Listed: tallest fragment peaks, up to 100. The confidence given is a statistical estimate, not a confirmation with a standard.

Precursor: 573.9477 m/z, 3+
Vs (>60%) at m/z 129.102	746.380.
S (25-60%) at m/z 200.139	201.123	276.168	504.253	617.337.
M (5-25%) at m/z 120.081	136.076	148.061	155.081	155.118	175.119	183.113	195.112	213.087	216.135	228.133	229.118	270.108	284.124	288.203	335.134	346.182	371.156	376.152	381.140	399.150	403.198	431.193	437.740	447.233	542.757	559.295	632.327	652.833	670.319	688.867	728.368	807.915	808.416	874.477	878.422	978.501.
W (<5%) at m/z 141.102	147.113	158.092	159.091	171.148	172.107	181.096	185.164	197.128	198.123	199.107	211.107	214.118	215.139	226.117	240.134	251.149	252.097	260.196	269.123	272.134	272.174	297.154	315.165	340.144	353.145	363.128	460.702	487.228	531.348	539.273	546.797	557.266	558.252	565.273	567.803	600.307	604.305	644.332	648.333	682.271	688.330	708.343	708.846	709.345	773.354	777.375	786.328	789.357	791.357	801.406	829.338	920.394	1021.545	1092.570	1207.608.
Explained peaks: 746.380 [y(7)] | 504.253 [y(5)] | 617.337 [y(6)] | 175.119 [y(1)] | 284.124 [internal-PDA] | 120.081 [imm(F)] | 652.833 [y(12)²⁺] | 874.477 [y(8)] | 270.108 [b(2)-NH3] | 346.182 [y(3)] | 728.368 [y(7)-H2O] | 447.233 [y(4)] | 399.150 [b(3)-NH3] | 431.193 [internal-PDAF] | 437.740 [y(8)²⁺] | 1021.545 [y(9)] | 546.797 [y(10)²⁺] | 773.354 [b(14)²⁺] | 644.332 [y(12)-NH3²⁺] | 829.338 [b(7)-NH3] | 172.107 [b(1)] | 269.123 [b(2)-H2O] | 1092.570 [y(10)] | 688.330 [internal-PDAFKE] | 158.092 [y(1)-NH3] | 1207.608 [y(11)] | 682.271 [b(6)-NH3] | 600.307 [y(6)-NH3] | 272.134 [y(2)-NH3] | 709.345 [y(13)-NH3²⁺ isotope] | 708.846 [y(13)-NH3²⁺] | 708.343 [y(13)-H2O²⁺] | 604.305 [y(11)²⁺] | 487.228 [y(5)-NH3]
Peptide matches:
- [Carbamyl]-KDEPDAFKELGTGNR (prob. 99%)
Modifications: carbamylation on the N-terminus | Chemical formula: C72H114N22O27 | Calculated mass: 1718.8224 Da | Explained intensity: 40% | Bonds covered: 12 of 14 | Species: Homo sapiens | Measured neutral mass: 1718.821 Da | Stretches of unproven order: D2-E3, G13-N14

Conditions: The sample originates from Homo sapiens. Recorded for this sample: material: lung tissue; clinical group: lung squamous cell carcinoma tumor; method: label-free LC-MS/MS, Q Exactive, basic reversed-phase fractionation; fraction: bRPLC fraction 03. The protease used was trypsin. Fragmentation used: HCD.